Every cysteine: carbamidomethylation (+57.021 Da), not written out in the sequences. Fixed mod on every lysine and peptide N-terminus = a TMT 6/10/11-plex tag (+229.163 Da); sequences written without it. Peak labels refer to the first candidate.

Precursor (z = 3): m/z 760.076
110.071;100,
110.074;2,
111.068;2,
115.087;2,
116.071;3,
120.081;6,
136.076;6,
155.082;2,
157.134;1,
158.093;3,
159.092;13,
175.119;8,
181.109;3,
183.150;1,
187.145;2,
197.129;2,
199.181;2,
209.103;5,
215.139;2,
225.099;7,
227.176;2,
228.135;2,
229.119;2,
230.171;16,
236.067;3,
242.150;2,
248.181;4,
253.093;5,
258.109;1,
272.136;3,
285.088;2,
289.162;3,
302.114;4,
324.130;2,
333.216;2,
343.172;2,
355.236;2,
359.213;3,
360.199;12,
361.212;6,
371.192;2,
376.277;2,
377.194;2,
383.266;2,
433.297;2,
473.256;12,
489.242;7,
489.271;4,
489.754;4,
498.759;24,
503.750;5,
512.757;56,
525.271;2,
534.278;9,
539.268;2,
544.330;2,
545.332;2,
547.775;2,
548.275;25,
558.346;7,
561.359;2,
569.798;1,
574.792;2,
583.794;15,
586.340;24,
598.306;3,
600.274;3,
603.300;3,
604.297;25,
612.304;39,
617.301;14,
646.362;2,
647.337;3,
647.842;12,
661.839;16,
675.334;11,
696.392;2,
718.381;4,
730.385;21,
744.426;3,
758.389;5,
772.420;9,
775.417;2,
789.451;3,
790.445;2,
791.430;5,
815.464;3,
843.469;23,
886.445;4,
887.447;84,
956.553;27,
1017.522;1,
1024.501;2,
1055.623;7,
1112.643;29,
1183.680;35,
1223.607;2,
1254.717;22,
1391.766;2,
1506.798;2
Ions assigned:
| m/z | ion |
|---|---|
| 110.071 | Imm-H |
| 158.093 | y1-NH3 |
| 159.092 | Imm-W |
| 175.119 | y1 |
| 181.109 | int. HA-CO |
| 199.181 | int. LL-CO |
| 209.103 | int. HA |
| 225.099 | int. DH-CO |
| 227.176 | int. LL |
| 228.135 | int. NI |
| 230.171 | whole tag |
| 242.150 | int. LQ |
| 253.093 | int. DH |
| 258.109 | int. QE |
| 272.136 | y3-NH3 |
| 289.162 | y3 |
| 302.114 | int. WD |
| 324.130 | int. DHA |
| 343.172 | y4-NH3 |
| 355.236 | int. LLQ |
| 359.213 | b1 |
| 360.199 | y4 |
| 371.192 | int. LQE |
| 383.266 | int. GVLL |
| 473.256 | b2 |
| 489.242 | y5 |
| 503.750 | b6-H2O++ |
| 512.757 | b6++ |
| 539.268 | b7-H2O++ |
| 548.275 | b7++ |
| 558.346 | a3 |
| 574.792 | b8-H2O++ |
| 583.794 | b8++ |
| 586.340 | b3 |
| 600.274 | y6-NH3 |
| 603.300 | b9-H2O++ |
| 612.304 | b9++ |
| 617.301 | y6 |
| 661.839 | b10++ |
| 696.392 | y14++ |
| 718.381 | b11++ |
| 730.385 | y7 |
| 744.426 | a4 |
| 772.420 | b4 |
| 843.469 | y8 |
| 887.447 | b5 |
| 956.553 | y9 |
| 1024.501 | b6 |
| 1055.623 | y10 |
| 1112.643 | y11 |
| 1183.680 | y12 |
| 1223.607 | b9 |
| 1254.717 | y13 |
| 1391.766 | y14 |
| 1506.798 | y15 |
Rank 1: ENIWDHAAGVLLLQEAGGR - confident, 99%
Modified residues: only the fixed ones
Intensity explained: 79%
Bonds covered: 17 of 18
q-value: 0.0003
Species: Synechococcus elongatus
Measured neutral mass: 2277.206 Da
Residues the ladder does not order: none

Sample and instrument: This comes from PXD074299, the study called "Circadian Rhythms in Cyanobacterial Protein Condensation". The sample is from Synechococcus elongatus PCC 7942 = FACHB-805. Experimental condition: strain: PCC 7942; time: dawn; extract: insoluble pellet fraction. Digestion: trypsin. The instrument in this experiment was Orbitrap Fusion Lumos; ions were fragmented by HCD.